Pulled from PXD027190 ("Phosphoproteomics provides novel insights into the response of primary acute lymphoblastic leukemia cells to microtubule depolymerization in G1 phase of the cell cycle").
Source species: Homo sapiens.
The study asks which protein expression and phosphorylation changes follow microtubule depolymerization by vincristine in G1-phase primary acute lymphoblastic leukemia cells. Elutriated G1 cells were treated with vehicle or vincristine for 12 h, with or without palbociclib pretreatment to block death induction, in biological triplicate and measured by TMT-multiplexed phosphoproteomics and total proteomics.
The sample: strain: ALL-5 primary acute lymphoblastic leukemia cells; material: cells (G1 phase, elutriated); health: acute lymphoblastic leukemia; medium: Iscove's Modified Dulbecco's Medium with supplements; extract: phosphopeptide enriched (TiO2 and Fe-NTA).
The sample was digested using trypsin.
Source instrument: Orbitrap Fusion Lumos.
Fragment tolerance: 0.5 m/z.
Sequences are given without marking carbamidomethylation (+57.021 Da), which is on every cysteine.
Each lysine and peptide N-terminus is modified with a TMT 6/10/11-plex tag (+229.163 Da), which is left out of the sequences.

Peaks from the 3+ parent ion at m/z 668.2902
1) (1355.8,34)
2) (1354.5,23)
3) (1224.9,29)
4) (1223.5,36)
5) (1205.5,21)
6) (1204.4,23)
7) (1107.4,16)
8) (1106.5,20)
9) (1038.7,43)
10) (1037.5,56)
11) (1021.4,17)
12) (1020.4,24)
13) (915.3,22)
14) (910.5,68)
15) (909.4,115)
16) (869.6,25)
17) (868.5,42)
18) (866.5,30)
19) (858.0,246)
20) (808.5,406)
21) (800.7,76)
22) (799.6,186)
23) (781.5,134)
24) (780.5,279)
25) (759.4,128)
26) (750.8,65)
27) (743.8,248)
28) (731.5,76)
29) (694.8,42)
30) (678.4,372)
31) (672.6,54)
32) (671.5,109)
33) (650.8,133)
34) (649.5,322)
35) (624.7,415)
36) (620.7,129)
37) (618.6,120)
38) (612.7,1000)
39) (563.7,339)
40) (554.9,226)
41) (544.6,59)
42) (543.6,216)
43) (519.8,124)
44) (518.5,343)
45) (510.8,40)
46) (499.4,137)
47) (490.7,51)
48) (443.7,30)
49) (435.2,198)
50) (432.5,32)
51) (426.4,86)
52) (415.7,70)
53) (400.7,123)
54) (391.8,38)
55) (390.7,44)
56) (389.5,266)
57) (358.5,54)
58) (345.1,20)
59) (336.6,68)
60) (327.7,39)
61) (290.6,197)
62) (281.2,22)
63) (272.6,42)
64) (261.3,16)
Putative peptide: GAGQQQS(+79.97)QEMMEVDR (prob. 0.99)
Modifications: phosphorylation on S7
Molecular formula: C73[13C]4H129N23[15N]O32PS2
Precursor mass error: -0.0 ppm
Bonds covered: 12 of 14
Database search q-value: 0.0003
Protein match: Protein phosphatase 1 regulatory subunit 7 (PPP1R7, Q15435)
Residues: 6-20
Taxon: Homo sapiens
Ions assigned:
290.6 → y2
358.5 → b2
389.5 → y3
390.7 → y3 iso1
400.7 → b6++
435.2 → b7-H3PO4++
518.5 → y4
543.6 → b4
544.6 → b4 iso1
563.7 → b9-H3PO4++
612.7 → b9++
649.5 → y5
671.5 → b5
672.6 → b5 iso1
694.8 → b11-H3PO4++
743.8 → b11++
780.5 → y6
781.5 → y6 iso1
799.6 → b6
800.7 → b6 iso1
909.4 → y7
910.5 → y7 iso1
915.3 → b14++
1037.5 → y8
1038.7 → y8 iso1
1106.5 → y9-H3PO4
1107.4 → y9-H3PO4 iso1